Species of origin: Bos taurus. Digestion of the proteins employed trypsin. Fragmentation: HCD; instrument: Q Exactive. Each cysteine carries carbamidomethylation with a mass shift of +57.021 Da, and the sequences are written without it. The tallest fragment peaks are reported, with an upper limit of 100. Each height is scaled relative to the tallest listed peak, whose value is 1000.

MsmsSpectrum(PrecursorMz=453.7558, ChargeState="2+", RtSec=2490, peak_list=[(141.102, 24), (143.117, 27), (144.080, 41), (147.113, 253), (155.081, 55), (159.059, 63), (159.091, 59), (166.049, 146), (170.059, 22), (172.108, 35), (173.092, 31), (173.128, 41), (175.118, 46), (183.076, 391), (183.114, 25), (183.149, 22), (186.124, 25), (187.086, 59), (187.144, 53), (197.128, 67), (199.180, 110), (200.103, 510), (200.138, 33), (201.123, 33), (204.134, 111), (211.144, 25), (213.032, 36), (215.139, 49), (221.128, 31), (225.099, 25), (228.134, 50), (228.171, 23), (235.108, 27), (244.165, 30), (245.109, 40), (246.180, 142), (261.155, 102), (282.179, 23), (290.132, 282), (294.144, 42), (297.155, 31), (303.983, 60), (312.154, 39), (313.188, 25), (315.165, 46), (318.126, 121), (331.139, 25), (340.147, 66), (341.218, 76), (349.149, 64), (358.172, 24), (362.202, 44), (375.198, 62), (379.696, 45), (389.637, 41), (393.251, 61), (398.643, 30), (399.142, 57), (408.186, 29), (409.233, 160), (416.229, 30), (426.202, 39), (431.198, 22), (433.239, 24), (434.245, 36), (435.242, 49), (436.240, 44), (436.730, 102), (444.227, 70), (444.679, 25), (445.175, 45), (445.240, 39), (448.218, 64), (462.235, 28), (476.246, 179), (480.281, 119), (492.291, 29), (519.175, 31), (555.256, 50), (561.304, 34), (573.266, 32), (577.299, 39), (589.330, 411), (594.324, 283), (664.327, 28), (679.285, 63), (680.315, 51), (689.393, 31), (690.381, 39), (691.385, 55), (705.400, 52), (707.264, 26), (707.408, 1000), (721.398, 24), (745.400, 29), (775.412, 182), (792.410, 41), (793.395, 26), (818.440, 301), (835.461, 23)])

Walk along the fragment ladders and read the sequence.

Since the precursor at m/z 453.7558 has charge 2+, its neutral mass is 905.497 Da.

Series: y; read from: C-terminus; start: water plus a proton (19.018):
y1 147.113: +128.095 = K
y2 246.180: +99.067 = V
y3 393.251: +147.071 = F
y4 480.281: +87.030 = S
y5 594.324: +114.043 = N
y6 707.408: +113.084 = L/I
y7 835.461: +128.053 = Q
The gap from the last y ion to the whole peptide (MH+) is 71.04, which corresponds to A

b series | from N-terminus | start H+ (1.007):
b2 200.103: +199.096 = a mass that would fit A + Q
b3 313.188: +113.085 = L/I

We match the spectrum to AQLNSFVK, calculated mass 905.497 Da. The ladders do not distinguish L from I.

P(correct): 99%
Fragment ions:
mz,ion
147.113,y_1
172.108,a_2
183.076,b_2-NH3
200.103,b_2
200.138,internal LN-CO
228.134,internal LN
228.171,y_2-H2O
235.108,internal SF
246.180,y_2
297.155,internal LNS-H2O
313.188,b_3
315.165,internal LNS
331.139,internal NSF-H2O
349.149,internal NSF
393.251,y_3
409.233,y_7-H2O(2+)
445.240,parent-NH3(2+)
448.218,internal NSFV
462.235,internal LNSF
480.281,y_4
577.299,y_5-NH3
594.324,y_5
689.393,y_6-H2O
690.381,y_6-NH3
707.408,y_6
818.440,y_7-NH3
835.461,y_7